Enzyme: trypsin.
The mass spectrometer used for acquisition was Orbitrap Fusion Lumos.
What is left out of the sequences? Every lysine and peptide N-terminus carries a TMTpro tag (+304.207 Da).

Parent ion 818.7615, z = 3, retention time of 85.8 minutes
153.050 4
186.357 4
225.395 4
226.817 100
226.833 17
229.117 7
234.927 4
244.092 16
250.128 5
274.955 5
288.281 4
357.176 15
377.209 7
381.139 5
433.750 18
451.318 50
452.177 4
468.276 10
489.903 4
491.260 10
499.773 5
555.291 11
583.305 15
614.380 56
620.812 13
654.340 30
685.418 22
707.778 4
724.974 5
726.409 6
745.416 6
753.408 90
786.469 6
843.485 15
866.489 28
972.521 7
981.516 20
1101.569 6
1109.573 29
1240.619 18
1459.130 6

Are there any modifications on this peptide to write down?
Yes. On the peptide: deamidation on N2.

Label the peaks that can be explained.
451.318: y1+ +K
614.380: y2+ +Y
685.418: y3+ +A
786.469: y4+ +T
843.485: y5+ +G
972.521: y6+ +E
1101.569: y7+ +E
468.276: b1+ +Y
583.305: b2+ +N(deam)
654.340: b3+ +A
753.408: b4+ +V
866.489: b5+ +I
981.516: b6+ +D
1109.573: b7+ +Q
1240.619: b8+ +M
229.117: ID internal
244.092: DQ internal
357.176: IDQ internal

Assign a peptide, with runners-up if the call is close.
YN(deam)AVIDQMLEEGTAYK, probability 0.99

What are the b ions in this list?
b1, b2, b3, b4, b5, b6, b7 and b8.